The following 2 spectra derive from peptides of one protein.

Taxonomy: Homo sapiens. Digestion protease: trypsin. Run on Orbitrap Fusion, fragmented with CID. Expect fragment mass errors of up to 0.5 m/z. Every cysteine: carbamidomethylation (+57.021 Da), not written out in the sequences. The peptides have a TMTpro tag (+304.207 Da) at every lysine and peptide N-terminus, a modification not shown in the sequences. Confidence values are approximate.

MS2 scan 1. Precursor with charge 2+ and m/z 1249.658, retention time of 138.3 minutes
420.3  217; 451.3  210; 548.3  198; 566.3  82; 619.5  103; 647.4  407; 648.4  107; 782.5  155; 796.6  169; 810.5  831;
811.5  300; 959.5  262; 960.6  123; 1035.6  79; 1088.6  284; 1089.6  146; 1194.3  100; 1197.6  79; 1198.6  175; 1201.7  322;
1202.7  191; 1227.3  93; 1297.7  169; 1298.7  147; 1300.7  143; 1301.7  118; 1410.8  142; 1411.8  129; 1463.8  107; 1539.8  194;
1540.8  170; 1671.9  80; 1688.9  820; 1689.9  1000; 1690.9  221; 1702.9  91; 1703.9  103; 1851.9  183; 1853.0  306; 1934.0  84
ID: DQVYPQYVIEYTEDK
ID confidence: very high, 99%
Peak annotations:
- 451.3: y1
- 566.3: y2
- 959.5: y5
- 1088.6: y6
- 1201.7: y7
- 1300.7: y8
- 1463.8: y9
- 1688.9: y11
- 1851.9: y12
- 420.3: b1
- 548.3: b2
- 647.4: b3
- 810.5: b4
- 1035.6: b6
- 1198.6: b7
- 1297.7: b8
- 1410.8: b9
- 1539.8: b10
- 1702.9: b11
- 1671.9: y11-NH3
- 1934.0: y13-NH3
- 619.5: a3
- 782.5: a4
- 796.6: y4 or y10++
- 648.4: b3 M+1
- 811.5: b4 M+1
- 960.6: y5 M+1
- 1089.6: y6 M+1
- 1202.7: y7 M+1
- 1298.7: b8 M+1
- 1301.7: y8 M+1
- 1411.8: b9 M+1
- 1540.8: b10 M+1
- 1689.9: y11 M+1
- 1703.9: b11 M+1

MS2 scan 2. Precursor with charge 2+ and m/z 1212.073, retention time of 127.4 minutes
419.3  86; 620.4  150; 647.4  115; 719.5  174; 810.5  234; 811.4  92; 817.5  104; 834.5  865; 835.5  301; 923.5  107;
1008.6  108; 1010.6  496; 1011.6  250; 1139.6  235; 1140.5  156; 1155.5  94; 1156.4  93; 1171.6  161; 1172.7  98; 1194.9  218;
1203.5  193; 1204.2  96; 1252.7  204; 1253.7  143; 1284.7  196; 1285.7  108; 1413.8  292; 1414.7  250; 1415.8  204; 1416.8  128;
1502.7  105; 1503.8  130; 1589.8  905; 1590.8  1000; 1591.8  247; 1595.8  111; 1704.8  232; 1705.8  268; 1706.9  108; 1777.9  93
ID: NSNVDSSYLESLYQSCPR
ID confidence: very high, 99%
Peak annotations:
- 647.4: y5
- 810.5: y6
- 923.5: y7
- 1010.6: y8
- 1139.6: y9
- 1252.7: y10
- 1415.8: y11
- 1502.7: y12
- 1589.8: y13
- 1704.8: y14
- 419.3: b1
- 620.4: b3
- 719.5: b4
- 834.5: b5
- 1008.6: b7
- 1171.6: b8
- 1284.7: b9
- 1413.8: b10
- 817.5: b5-NH3
- 1595.8: b12-H2O
- 811.4: y6 M+1
- 835.5: b5 M+1
- 1011.6: y8 M+1
- 1140.5: y9 M+1
- 1172.7: b8 M+1
- 1253.7: y10 M+1
- 1285.7: b9 M+1
- 1414.7: b10 M+1
- 1416.8: y11 M+1
- 1590.8: y13 M+1
- 1705.8: y14 M+1

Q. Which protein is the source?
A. Zinc finger CCCH-type antiviral protein 1 (ZC3HAV1, Q7Z2W4).

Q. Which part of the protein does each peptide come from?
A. NSNVDSSYLESLYQSCPR (630-647), DQVYPQYVIEYTEDK (883-897).

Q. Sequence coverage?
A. 33 of 902 residues; coverage 4%.